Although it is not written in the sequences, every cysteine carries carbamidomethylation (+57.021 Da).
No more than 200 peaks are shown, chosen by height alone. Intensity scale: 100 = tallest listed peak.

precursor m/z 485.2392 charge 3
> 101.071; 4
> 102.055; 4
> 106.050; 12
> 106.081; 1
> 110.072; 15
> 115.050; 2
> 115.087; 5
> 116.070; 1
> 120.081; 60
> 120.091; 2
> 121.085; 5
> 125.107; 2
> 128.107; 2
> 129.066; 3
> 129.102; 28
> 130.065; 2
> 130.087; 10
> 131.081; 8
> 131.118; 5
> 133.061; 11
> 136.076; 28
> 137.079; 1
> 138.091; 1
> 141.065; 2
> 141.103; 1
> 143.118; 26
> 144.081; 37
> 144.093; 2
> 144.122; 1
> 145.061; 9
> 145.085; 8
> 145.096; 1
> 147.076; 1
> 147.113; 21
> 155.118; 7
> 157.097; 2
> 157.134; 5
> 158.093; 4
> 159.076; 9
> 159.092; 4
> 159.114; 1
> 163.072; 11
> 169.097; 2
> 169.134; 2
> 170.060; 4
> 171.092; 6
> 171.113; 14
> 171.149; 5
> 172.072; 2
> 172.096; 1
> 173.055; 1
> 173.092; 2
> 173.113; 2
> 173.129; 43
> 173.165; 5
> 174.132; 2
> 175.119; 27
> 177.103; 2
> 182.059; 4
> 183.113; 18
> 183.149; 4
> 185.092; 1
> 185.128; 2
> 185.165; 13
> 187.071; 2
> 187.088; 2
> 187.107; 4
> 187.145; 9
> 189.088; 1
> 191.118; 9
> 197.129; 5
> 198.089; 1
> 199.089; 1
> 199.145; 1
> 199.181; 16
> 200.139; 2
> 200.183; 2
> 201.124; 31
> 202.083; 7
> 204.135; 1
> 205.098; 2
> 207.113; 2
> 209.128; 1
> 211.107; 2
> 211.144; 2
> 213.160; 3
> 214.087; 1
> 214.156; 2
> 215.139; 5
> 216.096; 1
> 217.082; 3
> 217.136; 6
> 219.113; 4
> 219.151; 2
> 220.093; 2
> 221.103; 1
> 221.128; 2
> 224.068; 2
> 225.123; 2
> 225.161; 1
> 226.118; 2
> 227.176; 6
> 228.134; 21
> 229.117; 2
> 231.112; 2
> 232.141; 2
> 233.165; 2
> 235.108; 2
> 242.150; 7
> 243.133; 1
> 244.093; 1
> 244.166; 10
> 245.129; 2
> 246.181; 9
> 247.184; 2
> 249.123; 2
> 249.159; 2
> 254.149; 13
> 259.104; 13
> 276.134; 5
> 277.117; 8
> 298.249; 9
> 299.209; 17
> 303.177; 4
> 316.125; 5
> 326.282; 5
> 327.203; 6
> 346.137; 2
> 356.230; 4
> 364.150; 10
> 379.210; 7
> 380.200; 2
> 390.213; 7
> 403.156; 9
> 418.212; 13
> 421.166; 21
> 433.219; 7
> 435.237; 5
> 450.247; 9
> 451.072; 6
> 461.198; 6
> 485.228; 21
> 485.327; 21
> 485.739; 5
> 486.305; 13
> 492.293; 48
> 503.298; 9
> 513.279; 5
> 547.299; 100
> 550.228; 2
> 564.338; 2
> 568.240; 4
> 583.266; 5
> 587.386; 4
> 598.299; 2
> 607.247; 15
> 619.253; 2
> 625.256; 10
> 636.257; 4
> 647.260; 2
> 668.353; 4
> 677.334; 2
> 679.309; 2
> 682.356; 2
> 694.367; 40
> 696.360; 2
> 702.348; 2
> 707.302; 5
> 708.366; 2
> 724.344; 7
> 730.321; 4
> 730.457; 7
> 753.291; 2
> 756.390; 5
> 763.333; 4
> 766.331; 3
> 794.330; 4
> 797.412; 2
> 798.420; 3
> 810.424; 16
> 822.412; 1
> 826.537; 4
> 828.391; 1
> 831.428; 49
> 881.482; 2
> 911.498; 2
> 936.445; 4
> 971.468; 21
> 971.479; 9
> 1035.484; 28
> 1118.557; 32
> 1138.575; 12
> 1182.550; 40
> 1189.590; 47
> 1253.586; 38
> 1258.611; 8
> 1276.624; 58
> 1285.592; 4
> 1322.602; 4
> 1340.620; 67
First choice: LSAFGM[Oxidation]HFPFQR (very high)
Formula: C68H96N18O16S; Monoisotopic mass: 1452.6972 Da; Mass error: -1.0 ppm; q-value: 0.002
Matched peaks:
* 101.071 = Imm-Q
* 110.072 = Imm-H
* 120.081 = Imm-F
* 121.085 = Imm-F 13C
* 131.081 = SA-CO internal
* 141.065 = SA-H2O internal
* 158.093 = y1-NH3
* 159.076 = SA internal
* 173.129 = a2
* 174.132 = a2 13C
* 175.119 = y1
* 177.103 = FG-CO internal
* 183.113 = b2-H2O
* 191.118 = AF-CO internal
* 201.124 = b2
* 205.098 = FG internal
* 219.113 = AF internal
* 244.166 = a3
* 245.129 = FP internal
* 254.149 = b3-H2O
* 276.134 = FQ internal
* 303.177 = y2
* 433.219 = y3-NH3
* 450.247 = y3
* 547.299 = y4
* 583.266 = y9-NH3^2
* 694.367 = y5
* 831.428 = y6
* 971.479 = y8-CH4SO
* 1035.484 = y8
* 1118.557 = y9-CH4SO
* 1182.550 = y9
* 1189.590 = y10-CH4SO
* 1253.586 = y10
* 1276.624 = y11-CH4SO
* 1322.602 = y11-H2O
* 1340.620 = y11

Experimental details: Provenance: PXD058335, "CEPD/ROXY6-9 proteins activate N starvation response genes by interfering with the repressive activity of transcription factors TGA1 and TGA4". The sample under study is from Arabidopsis thaliana. The sample: strain: Col-0; material: root; treatment: biotin 150 µM, 1 h; extract: streptavidin pull-down of biotinylated proteins. The digest was prepared with trypsin. MS/MS acquired on Q Exactive HF. Charge deconvolution was applied to those fragments whose charge was readable.